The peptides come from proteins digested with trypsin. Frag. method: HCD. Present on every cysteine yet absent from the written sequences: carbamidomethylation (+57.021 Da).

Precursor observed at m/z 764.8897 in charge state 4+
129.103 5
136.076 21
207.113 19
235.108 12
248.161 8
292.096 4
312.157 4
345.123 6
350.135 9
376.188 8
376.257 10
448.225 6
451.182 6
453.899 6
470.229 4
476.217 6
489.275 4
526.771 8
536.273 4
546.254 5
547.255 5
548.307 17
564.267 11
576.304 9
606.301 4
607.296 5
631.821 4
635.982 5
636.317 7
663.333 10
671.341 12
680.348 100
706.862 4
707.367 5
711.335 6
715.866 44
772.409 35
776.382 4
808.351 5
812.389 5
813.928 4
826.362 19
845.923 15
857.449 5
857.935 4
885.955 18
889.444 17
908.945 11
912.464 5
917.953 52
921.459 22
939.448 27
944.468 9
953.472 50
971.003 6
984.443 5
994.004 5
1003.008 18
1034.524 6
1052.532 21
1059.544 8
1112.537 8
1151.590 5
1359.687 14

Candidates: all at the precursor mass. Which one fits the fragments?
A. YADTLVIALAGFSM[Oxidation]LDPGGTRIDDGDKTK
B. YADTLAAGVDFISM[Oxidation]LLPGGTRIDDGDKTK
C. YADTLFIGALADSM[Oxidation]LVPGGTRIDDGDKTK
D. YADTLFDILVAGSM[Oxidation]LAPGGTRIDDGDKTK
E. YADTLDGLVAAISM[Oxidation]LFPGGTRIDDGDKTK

D fits best.

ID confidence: very strong, 99%
Peaks accounted for: y13++ = 680.348, y18++ = 917.953, y19++ = 953.472, y14++ = 715.866, y15++ = 772.409, b8 = 939.448, b9 = 1052.532, imm(Y) = 136.076, a2 = 207.113, b7 = 826.362, y20++ = 1003.008, y18-CH4SO++ = 885.955, y5 = 548.307, y17++ = 889.444, y16++ = 845.923, y13 = 1359.687, b2 = 235.108, y13-H2O++ = 671.341, y18-H2O++ = 908.945, b5 = 564.267, y3 = 376.257, y6 = 663.333, y19-H2O++ = 944.468, b3 = 350.135, y21++ = 1059.544, int LFD = 376.188, y2 = 248.161, y19+++ M+1 = 636.317, b9-H2O = 1034.524, y13+++ = 453.899, y20-CH4SO++ = 971.003, b6 = 711.335, b4 = 451.182, b10 = 1151.590, y17-CH4SO++ = 857.449, y14-H2O++ M+1 = 707.367, y1-H2O = 129.103, b5-H2O = 546.254, y19+++ = 635.982, b7-H2O = 808.351, y20-H2O++ = 994.004, y14-H2O++ = 706.862, int GSM[Oxidation] = 292.096, y12++ = 631.821, int LFDI = 489.275, y16-CH4SO++ = 813.928, a5 = 536.273